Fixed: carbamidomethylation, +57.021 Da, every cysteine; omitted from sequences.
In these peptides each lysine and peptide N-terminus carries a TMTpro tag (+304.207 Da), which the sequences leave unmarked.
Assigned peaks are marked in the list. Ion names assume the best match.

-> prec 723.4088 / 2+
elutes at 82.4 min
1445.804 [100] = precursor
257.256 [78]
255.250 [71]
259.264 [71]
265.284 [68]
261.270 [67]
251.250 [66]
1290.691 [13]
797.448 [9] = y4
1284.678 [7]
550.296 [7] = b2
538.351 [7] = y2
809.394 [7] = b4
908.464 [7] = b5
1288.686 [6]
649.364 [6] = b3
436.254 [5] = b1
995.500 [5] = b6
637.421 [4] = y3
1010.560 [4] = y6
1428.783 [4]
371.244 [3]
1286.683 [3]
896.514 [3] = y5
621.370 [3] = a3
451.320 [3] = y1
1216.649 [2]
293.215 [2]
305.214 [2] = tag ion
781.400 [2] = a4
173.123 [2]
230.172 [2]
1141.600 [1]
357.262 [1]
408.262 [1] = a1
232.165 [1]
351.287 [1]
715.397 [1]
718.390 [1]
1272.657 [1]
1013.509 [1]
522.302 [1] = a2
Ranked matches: {"MNVCVSK": "strong"}
PTMs: only the fixed ones
Precursor error: +0.2 ppm
Matched intensity: 27%
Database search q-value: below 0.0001

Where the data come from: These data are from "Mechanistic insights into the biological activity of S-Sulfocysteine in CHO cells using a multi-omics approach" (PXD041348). Sample: Cricetulus griseus. Recorded for this sample: run type: fraction series; strain: CHO-K1 GS; material: cells; extract: tryptic peptides, high pH reversed-phase fraction; fraction: fraction 4. The proteins underwent trypsin digestion. The instrument was timsTOF Pro.